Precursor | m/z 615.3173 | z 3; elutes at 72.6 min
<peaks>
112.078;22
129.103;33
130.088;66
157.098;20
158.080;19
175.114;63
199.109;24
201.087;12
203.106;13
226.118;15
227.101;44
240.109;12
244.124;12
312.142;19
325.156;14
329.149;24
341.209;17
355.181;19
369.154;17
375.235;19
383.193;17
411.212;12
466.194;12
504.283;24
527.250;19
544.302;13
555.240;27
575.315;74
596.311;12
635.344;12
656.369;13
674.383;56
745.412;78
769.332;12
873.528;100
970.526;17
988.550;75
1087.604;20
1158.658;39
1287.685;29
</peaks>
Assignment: TTPEQEAVDKAVAELSR
Reliability: very high, 99%
Calculated mass: 1842.9323 Da
Precursor error: -1.2 ppm
Matched intensity: 60%
Bonds covered: 11 of 16
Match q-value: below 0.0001
From protein: Zn-ribbon protein, possibly nucleic acid-binding (Cgl2237, Q8NNG7)
Residues: 29-45
Organism: Corynebacterium glutamicum
Observed mass: 1842.930 Da
Order taken from the database: P3-Q5, L15-R17
Interpreted peaks:
y8 873.528
y7 745.412
y9 988.550
y5 575.315
y6 674.383
internal PE 227.101
y11 1158.658
y12 1287.685
internal PEQEA 555.240
y4 504.283
internal TP 199.109
y10 1087.604
y3 375.235
y9-H2O 970.526
y6-H2O 656.369
y10^2 544.302
b2 203.106
internal EA 201.087
y12-H2O^2 635.344

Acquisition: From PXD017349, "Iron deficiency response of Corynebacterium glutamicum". In terms of species, the sample is from Corynebacterium glutamicum ATCC 13032. The sample: strain: ATCC 13032; genotype: wild type; material: cells; medium: glucose minimal medium; time: late exponential phase; treatment: regular iron; dose: 36 µM iron. The proteins were cleaved with trypsin. Recorded on TripleTOF 6600.